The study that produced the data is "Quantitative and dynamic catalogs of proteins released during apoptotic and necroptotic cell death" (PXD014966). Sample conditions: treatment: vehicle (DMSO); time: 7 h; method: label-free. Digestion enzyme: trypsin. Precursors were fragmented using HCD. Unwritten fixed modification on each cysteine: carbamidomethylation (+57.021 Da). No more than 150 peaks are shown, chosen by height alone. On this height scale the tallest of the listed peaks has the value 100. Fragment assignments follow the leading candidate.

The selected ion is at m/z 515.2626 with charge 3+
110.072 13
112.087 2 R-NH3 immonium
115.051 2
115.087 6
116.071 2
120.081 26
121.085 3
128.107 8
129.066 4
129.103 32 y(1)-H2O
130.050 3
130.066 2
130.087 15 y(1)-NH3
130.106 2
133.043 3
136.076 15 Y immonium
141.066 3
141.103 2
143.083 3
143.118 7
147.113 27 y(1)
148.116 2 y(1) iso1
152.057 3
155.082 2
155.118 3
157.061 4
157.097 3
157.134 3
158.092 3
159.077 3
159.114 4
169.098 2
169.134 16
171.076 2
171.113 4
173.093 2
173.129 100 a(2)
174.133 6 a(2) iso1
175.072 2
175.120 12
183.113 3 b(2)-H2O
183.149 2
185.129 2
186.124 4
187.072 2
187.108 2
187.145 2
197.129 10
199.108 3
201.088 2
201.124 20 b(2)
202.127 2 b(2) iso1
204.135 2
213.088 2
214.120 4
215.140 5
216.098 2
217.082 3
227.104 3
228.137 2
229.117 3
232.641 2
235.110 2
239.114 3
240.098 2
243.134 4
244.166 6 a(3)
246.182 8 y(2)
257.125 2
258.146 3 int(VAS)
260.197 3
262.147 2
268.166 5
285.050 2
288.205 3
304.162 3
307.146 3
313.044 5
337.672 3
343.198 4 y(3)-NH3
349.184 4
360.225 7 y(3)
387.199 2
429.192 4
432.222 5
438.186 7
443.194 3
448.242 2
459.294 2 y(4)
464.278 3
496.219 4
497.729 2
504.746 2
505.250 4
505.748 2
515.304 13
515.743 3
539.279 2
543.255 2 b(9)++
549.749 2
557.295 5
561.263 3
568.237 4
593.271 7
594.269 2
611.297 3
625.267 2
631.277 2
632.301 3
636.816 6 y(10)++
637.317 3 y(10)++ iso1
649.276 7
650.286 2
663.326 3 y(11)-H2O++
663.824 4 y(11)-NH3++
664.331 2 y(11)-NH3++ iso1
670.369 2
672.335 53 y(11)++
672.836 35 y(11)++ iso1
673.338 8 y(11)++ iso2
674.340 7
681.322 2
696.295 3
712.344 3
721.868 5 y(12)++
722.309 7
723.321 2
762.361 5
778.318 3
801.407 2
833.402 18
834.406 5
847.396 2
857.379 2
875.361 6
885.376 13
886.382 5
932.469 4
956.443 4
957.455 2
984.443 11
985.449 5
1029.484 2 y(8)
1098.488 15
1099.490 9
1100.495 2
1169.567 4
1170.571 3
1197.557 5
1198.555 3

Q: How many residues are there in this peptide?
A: Residue count: 13.

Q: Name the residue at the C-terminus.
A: Lysine, K.

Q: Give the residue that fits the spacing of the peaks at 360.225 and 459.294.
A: The residue matching the gap of 99.069 is valine (V), residue mass 99.068.

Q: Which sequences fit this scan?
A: TVASRYDEYVNVK, probability 99%

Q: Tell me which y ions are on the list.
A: y1, y2, y3, y4, y8, y10, y11 and y12.

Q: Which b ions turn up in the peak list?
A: b2 and b9.

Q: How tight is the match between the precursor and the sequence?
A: By calculation the m/z is 515.2632, which means an error of -1.2 ppm.

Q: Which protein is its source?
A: Programmed cell death 6-interacting protein (PDCD6IP, Q8WUM4), residues 286 to 298.